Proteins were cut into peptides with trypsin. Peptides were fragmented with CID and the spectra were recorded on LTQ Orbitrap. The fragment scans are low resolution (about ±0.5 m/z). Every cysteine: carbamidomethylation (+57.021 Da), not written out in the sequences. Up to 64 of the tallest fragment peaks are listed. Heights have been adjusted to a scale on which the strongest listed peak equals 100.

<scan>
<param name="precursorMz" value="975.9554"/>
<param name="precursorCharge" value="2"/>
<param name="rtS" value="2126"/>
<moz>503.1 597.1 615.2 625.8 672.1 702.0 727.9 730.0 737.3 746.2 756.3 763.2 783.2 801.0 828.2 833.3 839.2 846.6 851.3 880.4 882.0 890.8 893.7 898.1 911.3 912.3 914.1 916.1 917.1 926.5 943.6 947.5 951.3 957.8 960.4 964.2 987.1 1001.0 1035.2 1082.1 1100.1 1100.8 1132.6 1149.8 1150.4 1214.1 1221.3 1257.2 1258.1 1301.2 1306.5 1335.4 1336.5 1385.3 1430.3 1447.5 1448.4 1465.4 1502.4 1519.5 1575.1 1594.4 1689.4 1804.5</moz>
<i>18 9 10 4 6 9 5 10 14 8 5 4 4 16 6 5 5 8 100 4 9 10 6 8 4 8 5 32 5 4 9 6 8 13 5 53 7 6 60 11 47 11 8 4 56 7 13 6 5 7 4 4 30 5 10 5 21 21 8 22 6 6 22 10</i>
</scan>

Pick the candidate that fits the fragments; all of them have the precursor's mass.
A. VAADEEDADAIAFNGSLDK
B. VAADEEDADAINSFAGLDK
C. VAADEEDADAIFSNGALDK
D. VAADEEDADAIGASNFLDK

Candidate B.

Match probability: 0.99
Fragment matches: y5+ (503.1), b6-H2O+ (597.1), b6+ (615.2), a7+ (702.0), b7+ (730.0), y7+ (737.3), b8-H2O+ (783.2), b8+ (801.0), y8-H2O+ (833.3), y8+ (851.3), y17++ (890.8), b9-H2O+ (898.1), b9+ (916.1), b9+ iso1 (917.1), y9+ (964.2), b10+ (987.1), y10+ (1035.2), b11-H2O+ (1082.1), b11+ (1100.1), y11+ (1150.4), b12+ (1214.1), y12+ (1221.3), b13+ (1301.2), y13+ (1336.5), b14-H2O+ (1430.3), y14-H2O+ (1447.5), b14+ (1448.4), y14+ (1465.4), b15-NH3+ (1502.4), b15+ (1519.5), y15+ (1594.4), b17+ (1689.4), b18+ (1804.5)